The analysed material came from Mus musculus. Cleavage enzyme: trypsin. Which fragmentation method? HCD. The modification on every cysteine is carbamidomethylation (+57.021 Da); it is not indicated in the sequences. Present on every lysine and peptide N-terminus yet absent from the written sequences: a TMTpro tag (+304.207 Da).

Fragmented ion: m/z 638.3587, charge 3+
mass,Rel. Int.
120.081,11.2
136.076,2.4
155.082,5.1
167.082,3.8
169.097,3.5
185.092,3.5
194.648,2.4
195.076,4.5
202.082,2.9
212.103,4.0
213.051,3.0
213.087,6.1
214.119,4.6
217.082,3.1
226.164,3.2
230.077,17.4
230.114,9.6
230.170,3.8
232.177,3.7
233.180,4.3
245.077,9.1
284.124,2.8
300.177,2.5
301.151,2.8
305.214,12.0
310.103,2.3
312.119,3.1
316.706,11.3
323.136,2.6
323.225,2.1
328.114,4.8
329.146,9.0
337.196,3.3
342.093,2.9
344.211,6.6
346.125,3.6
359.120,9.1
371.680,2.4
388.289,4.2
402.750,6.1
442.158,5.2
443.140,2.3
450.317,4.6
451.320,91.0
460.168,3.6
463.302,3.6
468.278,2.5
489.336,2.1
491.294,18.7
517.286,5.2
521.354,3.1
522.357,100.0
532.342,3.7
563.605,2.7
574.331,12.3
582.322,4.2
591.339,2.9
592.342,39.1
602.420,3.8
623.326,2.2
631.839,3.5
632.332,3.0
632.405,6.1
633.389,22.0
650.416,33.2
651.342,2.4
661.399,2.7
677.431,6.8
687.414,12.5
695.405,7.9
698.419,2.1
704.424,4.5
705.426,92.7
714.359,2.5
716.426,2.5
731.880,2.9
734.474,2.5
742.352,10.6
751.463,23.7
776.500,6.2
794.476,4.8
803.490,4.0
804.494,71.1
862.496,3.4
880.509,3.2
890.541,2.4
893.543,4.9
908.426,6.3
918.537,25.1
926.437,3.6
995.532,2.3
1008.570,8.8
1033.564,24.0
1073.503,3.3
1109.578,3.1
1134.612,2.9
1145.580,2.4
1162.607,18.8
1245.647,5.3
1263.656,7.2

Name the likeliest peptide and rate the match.
1) WTLVNDETQAK, probability 99%

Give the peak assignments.
int ND-CO = 202.082 | int TQ-H2O = 212.103 | int VN = 214.119 | int DE-CO = 217.082 | y1^2 = 226.164 | int ND = 230.077 | int TQ = 230.114 | int DE = 245.077 | int TQA = 301.151 | tag ion = 305.214 | int DET-H2O = 328.114 | int VND = 329.146 | int DET = 346.125 | int NDE = 359.120 | y1 = 451.320 | int NDET = 460.168 | a1 = 463.302 | b1 = 491.294 | y2 = 522.357 | b2-H2O = 574.331 | b2 = 592.342 | y3-H2O = 632.405 | y3-NH3 = 633.389 | y3 = 650.416 | a3 = 677.431 | b3-H2O = 687.414 | b3 = 705.426 | y4 = 751.463 | a4 = 776.500 | b4 = 804.494 | y5-H2O = 862.496 | y5 = 880.509 | a5 = 890.541 | b5 = 918.537 | y6 = 995.532 | b6 = 1033.564 | y7 = 1109.578 | a7 = 1134.612 | b7-NH3 = 1145.580 | b7 = 1162.607 | b8-H2O = 1245.647 | b8 = 1263.656

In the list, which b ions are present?
b1, b2, b3, b4, b5, b6, b7 and b8.

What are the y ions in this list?
y1, y2, y3, y4, y5, y6 and y7.

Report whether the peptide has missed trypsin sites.
Zero missed sites.

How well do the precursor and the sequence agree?
The theoretical value, m/z 638.3590, yields a relative error of -0.4 ppm.